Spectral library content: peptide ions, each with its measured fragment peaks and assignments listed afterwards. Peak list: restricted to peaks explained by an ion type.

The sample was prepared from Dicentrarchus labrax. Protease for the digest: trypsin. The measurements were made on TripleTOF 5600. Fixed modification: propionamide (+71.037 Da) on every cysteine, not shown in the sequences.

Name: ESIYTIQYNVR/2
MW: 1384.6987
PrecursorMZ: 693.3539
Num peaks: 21
136.08 4 immonium Y
199.07 7 b2-18
217.08 7 b2
312.16 17 b3-18
330.17 15 b3
388.22 10 y3
475.22 4 b4-18
493.23 9 b4
551.29 36 y4
576.27 17 b5-18
594.29 6 b5
679.35 61 y5
689.34 5 b6-18
792.43 51 y6
875.48 4 y7-18
876.46 6 y7-17
893.49 100 y7
1038.54 8 y8-18
1056.55 94 y8
1169.64 9 y9
1193.59 4 b10-18
Reliability: almost certain

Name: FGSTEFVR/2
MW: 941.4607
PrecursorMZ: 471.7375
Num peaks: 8
120.08 52 immonium F
177.10 29 a2
187.08 12 b2-18
421.26 29 y3
550.29 29 y4
651.35 46 y5
738.39 64 y6
795.40 100 y7
Reliability: almost certain